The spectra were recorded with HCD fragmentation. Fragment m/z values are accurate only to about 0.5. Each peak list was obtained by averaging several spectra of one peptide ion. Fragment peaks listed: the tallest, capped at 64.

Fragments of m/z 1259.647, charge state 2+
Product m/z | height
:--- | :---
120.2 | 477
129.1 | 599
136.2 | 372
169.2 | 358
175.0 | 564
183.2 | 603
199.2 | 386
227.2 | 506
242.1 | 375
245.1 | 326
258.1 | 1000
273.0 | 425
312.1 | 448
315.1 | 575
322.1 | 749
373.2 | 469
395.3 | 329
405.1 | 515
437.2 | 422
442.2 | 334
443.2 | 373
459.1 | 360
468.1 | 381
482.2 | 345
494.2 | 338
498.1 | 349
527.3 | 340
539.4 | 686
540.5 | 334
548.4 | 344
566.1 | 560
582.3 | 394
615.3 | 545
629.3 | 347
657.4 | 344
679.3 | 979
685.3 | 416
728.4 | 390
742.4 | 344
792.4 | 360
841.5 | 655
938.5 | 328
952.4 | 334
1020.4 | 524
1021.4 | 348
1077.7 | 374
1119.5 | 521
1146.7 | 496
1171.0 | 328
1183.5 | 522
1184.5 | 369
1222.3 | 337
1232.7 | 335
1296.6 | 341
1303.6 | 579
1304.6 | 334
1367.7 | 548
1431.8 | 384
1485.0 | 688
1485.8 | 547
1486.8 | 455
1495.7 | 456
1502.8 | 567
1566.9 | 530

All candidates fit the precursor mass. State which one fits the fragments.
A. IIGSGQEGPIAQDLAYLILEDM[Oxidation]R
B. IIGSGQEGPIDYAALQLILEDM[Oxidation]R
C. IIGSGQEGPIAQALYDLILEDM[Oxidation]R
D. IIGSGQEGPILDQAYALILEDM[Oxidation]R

Result: C, IIGSGQEGPIAQALYDLILEDM[Oxidation]R.

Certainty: 0.99
Peak annotations: 175.0 (y1+), 322.1 (y2+), 437.2 (y3+), 566.1 (y4+), 679.3 (y5+), 792.4 (y6+), 1020.4 (y8+), 1183.5 (y9+), 1296.6 (y10+), 1367.7 (y11+), 1495.7 (y12+), 1566.9 (y13+), 1146.7 (y21++), 227.2 (b2+), 685.3 (b7+), 742.4 (b8+), 952.4 (b10+), 199.2 (a2+), 136.2 (immonium Y), 1021.4 (y8+ M+1), 1184.5 (y9+ M+1)